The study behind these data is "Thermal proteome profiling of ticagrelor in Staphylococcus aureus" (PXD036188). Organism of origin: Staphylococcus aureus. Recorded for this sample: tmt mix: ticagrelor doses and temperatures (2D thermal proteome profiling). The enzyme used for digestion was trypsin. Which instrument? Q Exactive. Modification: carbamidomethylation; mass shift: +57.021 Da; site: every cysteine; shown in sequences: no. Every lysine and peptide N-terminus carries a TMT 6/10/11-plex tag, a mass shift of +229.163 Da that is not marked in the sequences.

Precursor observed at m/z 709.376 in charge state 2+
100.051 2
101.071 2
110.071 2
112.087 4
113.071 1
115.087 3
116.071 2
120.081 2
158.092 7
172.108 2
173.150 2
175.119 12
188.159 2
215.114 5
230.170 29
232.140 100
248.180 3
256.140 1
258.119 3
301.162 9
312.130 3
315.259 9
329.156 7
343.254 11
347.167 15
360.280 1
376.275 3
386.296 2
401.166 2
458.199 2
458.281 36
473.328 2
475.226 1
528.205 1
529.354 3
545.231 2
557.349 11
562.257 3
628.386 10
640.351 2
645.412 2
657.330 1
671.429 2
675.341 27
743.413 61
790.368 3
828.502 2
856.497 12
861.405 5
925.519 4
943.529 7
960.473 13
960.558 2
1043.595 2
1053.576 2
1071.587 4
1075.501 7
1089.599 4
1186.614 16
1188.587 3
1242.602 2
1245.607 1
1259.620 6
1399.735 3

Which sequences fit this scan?
LDVADISQN(+0.98)GR 0.99

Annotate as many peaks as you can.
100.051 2 ?
101.071 2 imm Q
110.071 2 ?
112.087 4 imm R-NH3
113.071 1 ?
115.087 3 ?
116.071 2 ?
120.081 2 ?
158.092 7 y1-NH3
172.108 2 ?
173.150 2 ?
175.119 12 y1
188.159 2 ?
215.114 5 y2-NH3
230.170 29 tag ion
232.140 100 y2
248.180 3 ?
256.140 1 ?
258.119 3 ?
301.162 9 ?
312.130 3 ?
315.259 9 a1
329.156 7 y3-H2O
343.254 11 b1
347.167 15 y3
360.280 1 ?
376.275 3 ?
386.296 2 ?
401.166 2 internal-DVAD
458.199 2 y4-NH3
458.281 36 b2
473.328 2 ?
475.226 1 y4
528.205 1 ?
529.354 3 a3
545.231 2 y5-NH3
557.349 11 b3
562.257 3 y5
628.386 10 b4
640.351 2 ?
645.412 2 ?
657.330 1 y6-H2O
671.429 2 ?
675.341 27 y6
743.413 61 b5
790.368 3 y7
828.502 2 a6
856.497 12 b6
861.405 5 y8
925.519 4 b7-H2O
943.529 7 b7
960.473 13 y9
960.558 2 ?
1043.595 2 a8
1053.576 2 b8-H2O
1071.587 4 b8
1075.501 7 y10
1089.599 4 ?
1186.614 16 b9
1188.587 3 ?
1242.602 2 ?
1245.607 1 ?
1259.620 6 ?
1399.735 3 ?